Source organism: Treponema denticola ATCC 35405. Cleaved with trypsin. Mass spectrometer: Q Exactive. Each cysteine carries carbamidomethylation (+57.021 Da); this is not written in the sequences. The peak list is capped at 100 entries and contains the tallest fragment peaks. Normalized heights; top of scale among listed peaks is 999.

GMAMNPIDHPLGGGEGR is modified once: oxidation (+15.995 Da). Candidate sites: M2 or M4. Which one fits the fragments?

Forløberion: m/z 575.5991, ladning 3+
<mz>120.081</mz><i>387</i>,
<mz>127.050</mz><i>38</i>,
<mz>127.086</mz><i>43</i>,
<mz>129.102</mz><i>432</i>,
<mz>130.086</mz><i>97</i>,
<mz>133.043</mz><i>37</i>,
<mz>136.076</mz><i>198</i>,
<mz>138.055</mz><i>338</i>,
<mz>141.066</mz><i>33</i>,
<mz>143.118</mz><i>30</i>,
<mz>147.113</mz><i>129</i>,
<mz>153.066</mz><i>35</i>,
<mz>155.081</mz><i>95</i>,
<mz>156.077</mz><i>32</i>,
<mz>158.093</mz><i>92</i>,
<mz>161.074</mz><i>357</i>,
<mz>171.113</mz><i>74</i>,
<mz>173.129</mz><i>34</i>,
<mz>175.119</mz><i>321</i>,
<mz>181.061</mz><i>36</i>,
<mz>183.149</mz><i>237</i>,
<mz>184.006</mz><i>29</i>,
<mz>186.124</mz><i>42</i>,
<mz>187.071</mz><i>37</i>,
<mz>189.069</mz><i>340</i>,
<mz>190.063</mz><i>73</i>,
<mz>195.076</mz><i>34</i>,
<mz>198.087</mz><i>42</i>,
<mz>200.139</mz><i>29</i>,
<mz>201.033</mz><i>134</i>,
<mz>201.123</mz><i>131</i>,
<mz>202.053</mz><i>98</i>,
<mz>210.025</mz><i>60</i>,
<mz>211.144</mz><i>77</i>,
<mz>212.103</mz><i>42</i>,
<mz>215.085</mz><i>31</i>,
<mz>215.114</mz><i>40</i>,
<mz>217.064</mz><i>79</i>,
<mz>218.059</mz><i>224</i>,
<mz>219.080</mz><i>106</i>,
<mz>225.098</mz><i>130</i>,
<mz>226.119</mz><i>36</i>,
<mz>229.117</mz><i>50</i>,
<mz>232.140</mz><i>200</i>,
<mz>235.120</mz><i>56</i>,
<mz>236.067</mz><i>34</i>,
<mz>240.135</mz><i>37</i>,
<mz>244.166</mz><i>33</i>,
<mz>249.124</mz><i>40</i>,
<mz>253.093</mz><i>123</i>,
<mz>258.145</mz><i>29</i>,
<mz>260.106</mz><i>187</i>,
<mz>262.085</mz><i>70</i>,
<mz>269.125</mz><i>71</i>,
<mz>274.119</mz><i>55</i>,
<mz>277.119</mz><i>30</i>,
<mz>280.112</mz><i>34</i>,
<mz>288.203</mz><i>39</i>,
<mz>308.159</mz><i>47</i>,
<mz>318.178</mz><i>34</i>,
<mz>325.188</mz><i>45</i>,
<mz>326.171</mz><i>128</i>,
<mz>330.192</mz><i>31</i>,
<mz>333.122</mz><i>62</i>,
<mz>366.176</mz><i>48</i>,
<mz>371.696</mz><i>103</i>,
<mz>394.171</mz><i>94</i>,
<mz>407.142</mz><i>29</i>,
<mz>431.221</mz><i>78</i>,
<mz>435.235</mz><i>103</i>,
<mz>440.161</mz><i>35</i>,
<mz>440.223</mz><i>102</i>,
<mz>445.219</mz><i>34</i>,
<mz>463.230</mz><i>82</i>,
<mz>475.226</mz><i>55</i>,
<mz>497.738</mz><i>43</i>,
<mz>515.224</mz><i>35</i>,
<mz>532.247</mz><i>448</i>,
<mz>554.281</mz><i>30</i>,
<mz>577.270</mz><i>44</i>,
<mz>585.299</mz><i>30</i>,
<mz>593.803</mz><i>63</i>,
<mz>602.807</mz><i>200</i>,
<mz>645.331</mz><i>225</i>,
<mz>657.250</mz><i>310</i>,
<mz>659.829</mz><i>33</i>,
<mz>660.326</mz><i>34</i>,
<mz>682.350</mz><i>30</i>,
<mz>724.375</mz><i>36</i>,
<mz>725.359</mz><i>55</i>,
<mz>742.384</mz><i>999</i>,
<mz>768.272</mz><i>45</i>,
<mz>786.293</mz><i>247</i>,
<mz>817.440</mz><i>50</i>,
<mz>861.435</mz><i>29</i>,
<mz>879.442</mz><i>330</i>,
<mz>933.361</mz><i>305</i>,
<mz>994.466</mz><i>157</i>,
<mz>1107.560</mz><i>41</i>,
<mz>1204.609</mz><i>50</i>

The site of modification is M4; the peptide is GMAM(ox)NPIDHPLGGGEGR. b2 at 189.069 and b3 at 260.106 can be matched with the modification on M4, but not with it on M2.

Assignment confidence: 99%
Annotated peaks: 143.118 int. LG-CO, 158.093 y1-NH3, 161.074 a2, 171.113 int. LG, 175.119 y1, 183.149 int. PI-CO, 187.071 int. GE, 189.069 b2, 201.123 int. ID-CO, 211.144 int. PI, 212.103 int. NP, 215.114 y2-NH3, 219.080 int. AM(ox), 225.098 int. DH-CO, 229.117 int. ID, 232.140 y2, 235.120 int. HP, 253.093 int. DH, 260.106 b3, 262.085 int. M(ox)N, 325.188 int. NPI, 326.171 int. PID, 333.122 int. AM(ox)N, 366.176 int. IDH, 371.696 y8 2+, 407.142 b4, 431.221 y9-H2O 2+, 440.223 y9 2+, 463.230 int. PIDH, 475.226 y5, 497.738 y10 2+, 515.224 y6-NH3, 532.247 y6, 554.281 y11 2+, 593.803 y12-H2O 2+, 602.807 y12 2+, 645.331 y7, 659.829 y13 2+, 660.326 y13 2+ iso1, 724.375 y8-H2O, 725.359 y8-NH3, 742.384 y8, 861.435 y9-H2O, 879.442 y9, 994.466 y10, 1107.560 y11, 1204.609 y12